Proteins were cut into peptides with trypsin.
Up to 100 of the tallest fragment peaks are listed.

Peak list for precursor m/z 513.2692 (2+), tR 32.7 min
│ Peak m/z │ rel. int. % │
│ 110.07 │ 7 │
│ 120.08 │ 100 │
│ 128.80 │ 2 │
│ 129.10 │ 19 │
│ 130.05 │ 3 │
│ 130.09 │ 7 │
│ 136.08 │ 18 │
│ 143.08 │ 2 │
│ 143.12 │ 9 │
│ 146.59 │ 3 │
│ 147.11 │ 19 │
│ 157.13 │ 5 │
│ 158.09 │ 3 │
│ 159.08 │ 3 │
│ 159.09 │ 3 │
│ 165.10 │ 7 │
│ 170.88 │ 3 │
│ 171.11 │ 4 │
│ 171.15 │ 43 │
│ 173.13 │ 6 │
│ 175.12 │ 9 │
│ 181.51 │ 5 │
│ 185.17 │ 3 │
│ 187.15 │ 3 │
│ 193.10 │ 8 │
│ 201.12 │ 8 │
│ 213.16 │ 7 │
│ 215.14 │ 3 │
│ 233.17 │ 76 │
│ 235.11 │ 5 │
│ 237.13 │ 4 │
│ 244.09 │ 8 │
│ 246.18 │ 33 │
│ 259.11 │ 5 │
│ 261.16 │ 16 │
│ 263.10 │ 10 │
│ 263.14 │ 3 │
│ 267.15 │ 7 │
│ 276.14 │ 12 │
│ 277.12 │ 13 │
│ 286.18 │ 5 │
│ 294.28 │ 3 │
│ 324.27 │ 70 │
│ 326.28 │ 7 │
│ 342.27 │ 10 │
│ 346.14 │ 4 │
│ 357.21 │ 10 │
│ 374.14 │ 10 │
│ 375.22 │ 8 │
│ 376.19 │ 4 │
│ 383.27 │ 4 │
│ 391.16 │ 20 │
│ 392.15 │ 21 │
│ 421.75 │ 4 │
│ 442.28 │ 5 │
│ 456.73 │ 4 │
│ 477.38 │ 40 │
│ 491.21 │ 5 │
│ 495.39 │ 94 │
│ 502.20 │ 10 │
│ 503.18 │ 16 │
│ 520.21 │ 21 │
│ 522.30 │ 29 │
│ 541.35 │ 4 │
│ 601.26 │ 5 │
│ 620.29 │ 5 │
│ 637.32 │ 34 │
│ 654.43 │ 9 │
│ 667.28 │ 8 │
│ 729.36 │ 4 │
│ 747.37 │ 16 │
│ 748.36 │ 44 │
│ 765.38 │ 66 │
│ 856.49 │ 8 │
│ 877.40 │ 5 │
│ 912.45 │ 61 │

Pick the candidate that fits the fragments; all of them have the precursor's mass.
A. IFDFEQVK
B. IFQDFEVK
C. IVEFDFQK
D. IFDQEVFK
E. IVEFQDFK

Answer: B, IFQDFEVK. Looking at matched b and y ions, we get 7 for A, 9 for B, 4 for C, 7 for D and 4 for E.

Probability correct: 0.99
Fragment annotation:
mz,ion
147.11,y1
246.18,y2
375.22,y3
522.30,y4
637.32,y5
765.38,y6
912.45,y7
456.73,y7++
261.16,b2
129.10,y1-H2O
130.09,y1-NH3
357.21,y3-H2O
620.29,y5-NH3
747.37,y6-H2O
748.36,y6-NH3
233.17,a2
235.11,internal DF-CO
244.09,internal QD
259.11,internal FE-H2O
263.10,internal DF
276.14,internal FQ
277.12,internal FE
374.14,internal DFE-H2O
376.19,internal FEV
391.16,internal FQD
392.15,internal DFE
520.21,internal QDFE
120.08,F immonium